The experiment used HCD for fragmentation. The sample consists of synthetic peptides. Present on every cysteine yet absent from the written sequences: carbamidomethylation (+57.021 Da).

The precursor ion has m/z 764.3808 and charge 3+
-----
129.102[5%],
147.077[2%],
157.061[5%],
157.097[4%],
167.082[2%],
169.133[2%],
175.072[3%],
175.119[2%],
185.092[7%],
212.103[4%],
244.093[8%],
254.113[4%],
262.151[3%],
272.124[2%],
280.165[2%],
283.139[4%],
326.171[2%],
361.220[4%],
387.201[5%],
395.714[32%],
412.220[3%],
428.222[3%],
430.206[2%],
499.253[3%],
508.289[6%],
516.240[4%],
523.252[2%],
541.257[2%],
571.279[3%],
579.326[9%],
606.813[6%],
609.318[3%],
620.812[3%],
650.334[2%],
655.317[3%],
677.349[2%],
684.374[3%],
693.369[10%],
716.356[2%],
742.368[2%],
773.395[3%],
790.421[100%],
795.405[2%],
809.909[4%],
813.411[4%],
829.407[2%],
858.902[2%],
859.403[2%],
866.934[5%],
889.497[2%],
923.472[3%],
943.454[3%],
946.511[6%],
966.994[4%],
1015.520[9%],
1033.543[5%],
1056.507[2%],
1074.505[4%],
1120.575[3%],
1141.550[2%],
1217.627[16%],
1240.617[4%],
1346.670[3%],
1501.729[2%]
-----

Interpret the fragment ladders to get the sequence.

The neutral mass of the precursor (m/z 764.3808, 3+) is 2290.121 Da.

Here is the y series, read from the C-terminus and starting from water plus a proton (19.018):
y1 175.119: +156.101 = R
y2 262.151: +87.032 = S
y3 361.220: +99.069 = V
y4 508.289: +147.069 = F
y5 579.326: +71.037 = A
y6 693.369: +114.043 = N
y7 790.421: +97.052 = P
y8 889.497: +99.076 = V
y9 946.511: +57.014 = G
y10 1033.543: +87.032 = S
y11 1120.575: +87.032 = S
y12 1217.627: +97.052 = P
y13 1346.670: +129.043 = E
How far from the last y ion to MH+? 944.46 = a gap that this step does not resolve

The b ladder begins at 1.007 (a proton) and is read from the N-terminus:
b2 175.072: +174.065 = possibly S + S
b? 1074.505: +899.433 = a gap that this step does not resolve

Across the two ladders, b 175.072 to the complement of y 1346.670: 770.39 = a gap that this step does not resolve

These singly charged ions give only part of the sequence: [174.065 Da][770.39 Da]EPSSGVPNAFVSR.

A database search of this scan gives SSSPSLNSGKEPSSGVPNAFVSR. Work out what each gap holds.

The gap of 174.065 is SS, calculated 174.064.
The gap of 770.39 is SPSLNSGK, calculated 770.392.
Peptide mass: 2290.119 Da (calculated).

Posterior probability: 0.99
What each peak is: 129.102: GV-CO internal; 147.077: a2; 157.061: b2-H2O; 157.097: GV internal; 167.082: SP-H2O internal; 175.072: b2; 175.119: y1; 185.092: SP internal; 212.103: PN internal; 244.093: b3-H2O; 254.113: SSP-H2O internal; 262.151: y2; 272.124: SSP internal; 283.139: PNA internal; 361.220: y3; 387.201: y7-NH3(2+); 395.714: y7(2+); 412.220: PSLN internal; 430.206: PNAF internal; 499.253: PSLNS internal; 508.289: y4; 541.257: b6-H2O; 579.326: y5; 609.318: y12(2+); 677.349: y20(3+); 693.369: y6; 773.395: y7-NH3; 790.421: y7; 809.909: y16(2+); 866.934: y17(2+); 889.497: y8; 923.472: y18(2+); 946.511: y9; 966.994: y19(2+); 1015.520: y20(2+); 1033.543: y10; 1074.505: b11; 1120.575: y11; 1217.627: y12; 1346.670: y13